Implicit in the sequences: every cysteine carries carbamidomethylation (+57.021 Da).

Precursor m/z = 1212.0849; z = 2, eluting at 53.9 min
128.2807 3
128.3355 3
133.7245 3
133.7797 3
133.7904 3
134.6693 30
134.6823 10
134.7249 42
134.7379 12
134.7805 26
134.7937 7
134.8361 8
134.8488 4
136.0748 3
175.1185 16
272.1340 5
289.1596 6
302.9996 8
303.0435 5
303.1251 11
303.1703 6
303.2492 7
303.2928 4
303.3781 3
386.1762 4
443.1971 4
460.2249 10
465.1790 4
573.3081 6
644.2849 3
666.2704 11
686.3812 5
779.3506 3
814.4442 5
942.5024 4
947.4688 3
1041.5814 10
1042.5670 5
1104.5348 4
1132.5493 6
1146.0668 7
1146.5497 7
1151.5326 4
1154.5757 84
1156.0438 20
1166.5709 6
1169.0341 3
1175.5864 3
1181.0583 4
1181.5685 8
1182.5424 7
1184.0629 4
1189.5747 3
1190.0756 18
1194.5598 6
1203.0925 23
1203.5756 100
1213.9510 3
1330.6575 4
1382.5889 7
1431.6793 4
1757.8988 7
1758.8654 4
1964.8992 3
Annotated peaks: y1 = 175.1185, y2 = 289.1596, y4 = 460.2249, y5 = 573.3081, y6 = 686.3812, y7 = 814.4442, y8 = 942.5024, y9 = 1041.5814, y11 = 1330.6575, y12 = 1431.6793, y15 = 1757.8988, y20++ = 1154.5757, b6 = 666.2704, b7 = 779.3506, b12 = 1382.5889, y2-NH3 = 272.1340, y3-NH3 = 386.1762, y4-NH3 = 443.1971, y20-NH3++ = 1146.0668, parent-H2O++ = 1203.0925, parent-NH3++ = 1203.5756
Likeliest peptide: DTLGQEINVTCEVQQLLGNNR + a sodium ion in place of a proton (+21.982 Da) (site open) 90%
From protein: ATP synthase subunit beta, chloroplastic (atpB, P19366) | Precursor neutral mass: 2422.155 Da

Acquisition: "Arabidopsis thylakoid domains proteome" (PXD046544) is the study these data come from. The sample was obtained from Arabidopsis thaliana. Sample details: strain: Col-0; genotype: wild type; material: thylakoid stroma lamellae fraction. The digesting enzyme was trypsin. Instrument and fragmentation method: Q Exactive, HCD.